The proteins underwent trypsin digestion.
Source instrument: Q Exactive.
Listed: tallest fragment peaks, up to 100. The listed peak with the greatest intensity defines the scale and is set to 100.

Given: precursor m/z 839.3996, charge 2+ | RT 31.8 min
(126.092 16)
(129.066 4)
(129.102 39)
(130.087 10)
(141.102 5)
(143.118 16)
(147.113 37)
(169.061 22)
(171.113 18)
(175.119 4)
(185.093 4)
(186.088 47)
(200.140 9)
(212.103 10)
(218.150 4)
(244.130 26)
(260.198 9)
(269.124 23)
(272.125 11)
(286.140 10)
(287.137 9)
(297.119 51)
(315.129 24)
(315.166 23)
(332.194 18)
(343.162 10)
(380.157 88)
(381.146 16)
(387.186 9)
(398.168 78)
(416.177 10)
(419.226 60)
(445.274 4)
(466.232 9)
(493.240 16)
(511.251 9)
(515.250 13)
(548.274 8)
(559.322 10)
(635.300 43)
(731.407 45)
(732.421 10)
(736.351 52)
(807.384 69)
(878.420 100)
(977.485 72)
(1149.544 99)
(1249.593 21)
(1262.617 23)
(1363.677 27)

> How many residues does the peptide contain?
It contains 16 residues.

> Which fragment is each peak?
| m/z | ion |
|---|---|
| 147.113 | y1 +K |
| 218.150 | y2 +A |
| 332.194 | y3 +N |
| 419.226 | y4 +S |
| 548.274 | y5 +E |
| 635.300 | y6 +S |
| 736.351 | y7 +T |
| 807.384 | y8 +A |
| 878.420 | y9 +A |
| 977.485 | y10 +V |
| 1149.544 | y11 +D[+57.0215] |
| 1262.617 | y12 +I |
| 1363.677 | y13 +T |
| 315.129 | b3 +EGQ |
| 416.177 | b4 +T |
| 129.102 | y1-H2O |
| 130.087 | y1-NH3 |
| 200.140 | y2-H2O |
| 315.166 | y3-NH3 |
| 169.061 | b2-H2O |
| 297.119 | b3-H2O |
| 398.168 | b4-H2O |
| 511.251 | b5-H2O |
| 287.137 | a3 |
| 143.118 | int. VA-CO |
| 171.113 | int. VA |
| 186.088 | int. GQ |
| 244.130 | int. AAT |
| 272.125 | int. D[+57.0215]V |
| 286.140 | int. ID[+57.0215] |
| 343.162 | int. D[+57.0215]VA |
| 387.186 | int. TID[+57.0215] |
| 515.250 | int. QTID[+57.0215] |

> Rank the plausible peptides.
EGQTID[+57.0215]VAATSESNAK
Probability: 90%

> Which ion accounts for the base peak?
mz=878.420; ion=y9; description=the last 9 residues (AATSESNAK), charge 1+